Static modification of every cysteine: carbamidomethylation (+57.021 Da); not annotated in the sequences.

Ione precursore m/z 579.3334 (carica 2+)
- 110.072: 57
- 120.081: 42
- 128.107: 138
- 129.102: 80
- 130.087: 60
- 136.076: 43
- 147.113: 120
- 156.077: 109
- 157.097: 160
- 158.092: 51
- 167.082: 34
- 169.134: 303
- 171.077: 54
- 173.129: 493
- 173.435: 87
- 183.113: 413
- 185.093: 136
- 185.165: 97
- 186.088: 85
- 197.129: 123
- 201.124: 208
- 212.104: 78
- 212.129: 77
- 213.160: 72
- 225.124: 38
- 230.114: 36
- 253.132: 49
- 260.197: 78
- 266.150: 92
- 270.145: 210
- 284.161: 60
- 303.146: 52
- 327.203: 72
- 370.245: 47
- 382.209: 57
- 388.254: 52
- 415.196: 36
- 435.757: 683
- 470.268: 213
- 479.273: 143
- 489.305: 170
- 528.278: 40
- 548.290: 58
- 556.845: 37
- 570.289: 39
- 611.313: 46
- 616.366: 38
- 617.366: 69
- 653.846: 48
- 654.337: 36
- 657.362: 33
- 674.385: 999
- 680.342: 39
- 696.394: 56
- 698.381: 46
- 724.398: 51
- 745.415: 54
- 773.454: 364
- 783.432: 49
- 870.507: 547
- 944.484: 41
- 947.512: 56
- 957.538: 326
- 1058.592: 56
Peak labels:
* 674.39 = y6
* 435.76 = y8++
* 870.51 = y8
* 173.13 = a2
* 183.11 = b2-H2O
* 773.45 = y7
* 957.54 = y9
* 169.13 = internal-PV-CO
* 470.27 = y9-H2O++
* 270.15 = b3-H2O
* 201.12 = b2
* 489.31 = y4
* 157.10 = internal-VG
* 479.27 = y9++
* 185.09 = internal-SP
* 197.13 = internal-PV
* 147.11 = y1
* 266.15 = internal-SPV-H2O
* 186.09 = internal-GQ
* 129.10 = y1-H2O
* 212.10 = internal-QT-H2O
* 260.20 = y2
* 617.37 = y5
* 130.09 = y1-NH3
* 284.16 = internal-SPV
* 382.21 = internal-PVGQ
* 1058.59 = y10
* 388.25 = y3
* 158.09 = internal-GQ-CO
* 370.25 = y3-H2O
* 611.31 = internal-PVGQTQ
* 230.11 = internal-QT
* 415.20 = internal-GQTQ
* 167.08 = internal-SP-H2O
* 657.36 = y6-NH3
Potential peptides: {"VTSPVGQTQLK": "99%"}
Modified residues: none | Calculated monoisotopic mass: 1156.6452 Da | Cleavages seen: 10 of 10 | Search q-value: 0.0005 | Observed mass: 1156.652 Da | Order not fixed by the main ion series: none

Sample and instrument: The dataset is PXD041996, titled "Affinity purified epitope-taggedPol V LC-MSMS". Species sampled: Arabidopsis thaliana. Experimental condition: strain: T87 cell line; material: cultured cells; genotype: stably expressing 3xFLAG-10xHis-NRPE1 and GFP; extract: anti-FLAG affinity purified Pol V complex; medium: JPL3 medium. Protein digestion was performed with trypsin. Run on Q Exactive, fragmented with HCD.